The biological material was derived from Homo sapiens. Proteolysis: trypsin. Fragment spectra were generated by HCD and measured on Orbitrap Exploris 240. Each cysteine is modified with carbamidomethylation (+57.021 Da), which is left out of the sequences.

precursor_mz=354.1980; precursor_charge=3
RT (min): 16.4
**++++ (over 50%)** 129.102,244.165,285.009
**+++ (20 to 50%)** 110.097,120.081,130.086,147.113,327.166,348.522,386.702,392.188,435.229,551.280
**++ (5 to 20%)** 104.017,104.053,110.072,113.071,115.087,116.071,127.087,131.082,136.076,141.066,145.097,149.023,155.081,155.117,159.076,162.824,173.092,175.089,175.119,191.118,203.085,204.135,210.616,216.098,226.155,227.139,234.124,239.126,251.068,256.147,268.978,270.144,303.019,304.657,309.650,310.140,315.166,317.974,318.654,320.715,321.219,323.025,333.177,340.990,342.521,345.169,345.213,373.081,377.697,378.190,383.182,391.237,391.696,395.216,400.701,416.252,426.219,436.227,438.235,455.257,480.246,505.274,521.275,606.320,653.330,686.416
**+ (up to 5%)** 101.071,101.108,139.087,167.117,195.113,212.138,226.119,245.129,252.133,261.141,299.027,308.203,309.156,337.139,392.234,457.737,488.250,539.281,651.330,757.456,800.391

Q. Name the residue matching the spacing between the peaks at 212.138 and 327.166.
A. They sit 115.028 apart, and that matches aspartate (D) (residue mass 115.027).

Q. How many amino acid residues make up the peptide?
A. Residue count: 9.

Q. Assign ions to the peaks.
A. 101.108 (immonium K), 120.081 (immonium F), 129.102 (y1-18), 130.086 (y1-17), 147.113 (y1), 155.081 (b3-18^2), 155.117 (b1), 195.113 (b2-17), 212.138 (b2), 226.155 (y2-18), 227.139 (y2-17), 244.165 (y2), 270.144 (b5-17^2), 309.156 (b3-18), 310.140 (b3-17), 327.166 (b3), 348.522 (precursor-17^3), 391.237 (y3), 400.701 (b7-17^2), 438.235 (b4-17), 455.257 (b4), 457.737 (b8^2), 488.250 (y4-17), 505.274 (y4), 539.281 (b5-17), 606.320 (y5), 653.330 (b6-17), 800.391 (b7-17)

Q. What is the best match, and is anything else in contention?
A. [Delta:H(2)C(2)]-KGDKTNFPK
Est. probability: 0.90
Close rivals: nothing close

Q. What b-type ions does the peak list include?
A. b1, b2, b3, b4 and b8.

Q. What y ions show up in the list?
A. y1, y2, y3, y4 and y5.

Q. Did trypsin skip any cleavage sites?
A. The chain stayed uncut after K1 and K4, which makes 2.